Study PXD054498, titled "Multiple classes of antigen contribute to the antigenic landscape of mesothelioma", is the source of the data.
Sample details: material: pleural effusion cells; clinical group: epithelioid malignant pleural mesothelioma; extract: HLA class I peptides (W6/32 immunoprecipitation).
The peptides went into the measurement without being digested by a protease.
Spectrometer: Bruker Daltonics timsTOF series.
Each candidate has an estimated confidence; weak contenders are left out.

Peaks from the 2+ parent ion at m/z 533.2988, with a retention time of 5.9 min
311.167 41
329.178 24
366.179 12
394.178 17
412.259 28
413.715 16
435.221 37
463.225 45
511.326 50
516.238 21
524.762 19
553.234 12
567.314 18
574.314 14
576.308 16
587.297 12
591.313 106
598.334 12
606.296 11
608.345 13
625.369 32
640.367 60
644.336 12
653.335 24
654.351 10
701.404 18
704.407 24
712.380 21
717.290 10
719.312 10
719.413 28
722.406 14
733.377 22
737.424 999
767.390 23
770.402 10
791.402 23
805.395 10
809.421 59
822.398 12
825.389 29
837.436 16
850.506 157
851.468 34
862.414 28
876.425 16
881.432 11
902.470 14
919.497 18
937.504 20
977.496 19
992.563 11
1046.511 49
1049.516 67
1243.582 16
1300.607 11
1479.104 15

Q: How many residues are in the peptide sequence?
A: The peptide has 9 residues.

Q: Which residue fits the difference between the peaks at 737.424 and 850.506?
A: A difference of 113.082 is observed; it matches leucine or isoleucine (L/I), residue mass 113.084.

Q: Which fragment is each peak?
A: 412.259: y3+; 511.326: y4+; 640.367: y5+; 737.424: y6+; 850.506: y7+; 329.178: b3+; 654.351: b6+; 791.402: b7+; 919.497: b8+; 719.413: y6-H2O+; 311.167: b3-H2O+; 902.470: b8-NH3+; 366.179: int EVH; 463.225: int PEVH; 591.313: int PEVHK

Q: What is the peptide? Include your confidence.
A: NTIPEVHKK
ID confidence: 99%
Not ruled out: n/a